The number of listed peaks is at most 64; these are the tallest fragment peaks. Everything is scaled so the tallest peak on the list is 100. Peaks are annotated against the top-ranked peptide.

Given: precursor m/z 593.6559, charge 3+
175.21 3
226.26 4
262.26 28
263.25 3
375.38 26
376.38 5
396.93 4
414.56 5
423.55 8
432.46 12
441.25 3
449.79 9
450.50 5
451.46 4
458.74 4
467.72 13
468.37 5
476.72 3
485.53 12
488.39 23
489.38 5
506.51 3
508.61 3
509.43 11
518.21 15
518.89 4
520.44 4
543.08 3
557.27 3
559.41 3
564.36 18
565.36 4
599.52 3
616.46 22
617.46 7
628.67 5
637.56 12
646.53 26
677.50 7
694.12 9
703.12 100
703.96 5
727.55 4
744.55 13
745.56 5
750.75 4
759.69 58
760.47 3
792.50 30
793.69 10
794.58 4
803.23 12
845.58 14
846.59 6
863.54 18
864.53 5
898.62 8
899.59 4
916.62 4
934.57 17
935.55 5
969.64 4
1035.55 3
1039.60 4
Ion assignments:
175.21	y1+ +R
262.26	y2+ +S
375.38	y3+ +L
488.39	y4+ +L
616.46	y5+ +Q
744.55	y6+ +Q
845.58	y7+ +T
916.62	y8+ +A
564.36	b3+ +(+304.21)-GSD
677.50	b4+ +L
792.50	b5+ +D
863.54	b6+ +A
432.46	b6++
934.57	b7+ +A
467.72	b7++
1035.55	b8+ +T
518.21	b8++
646.53	b10++ +QQ
703.12	b11++ +L
759.69	b12++ +L
803.23	b13++ +S
898.62	y8-H2O+
969.64	y9-H2O+
485.53	y9-H2O++
509.43	b8-H2O++
637.56	b10-H2O++
694.12	b11-H2O++
376.38	y3+ 13C
489.38	y4+ 13C
565.36	b3+ 13C
617.46	y5+ 13C
745.56	y6+ 13C
793.69	b5+ 13C
846.59	y7+ 13C
864.53	b6+ 13C
935.55	b7+ 13C
Plausible peptides:
1. (+304.21)-GSDLDAATQQLLSR (99%)
Monoisotopic mass: 1777.9477 Da
Error: -1.0 ppm
Intensity explained: 83%
Bonds covered: 11 of 13
Neutral mass: 1777.946 Da

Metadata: Species of origin: Rattus rattus. Conditions of this sample: material: INS-1E insulinoma cells; strain: INS-1E. Peptides were generated by digestion with trypsin. Spectra from LTQ Orbitrap Velos, fragmentation method CID. The fragment scans are low resolution (about ±0.5 m/z).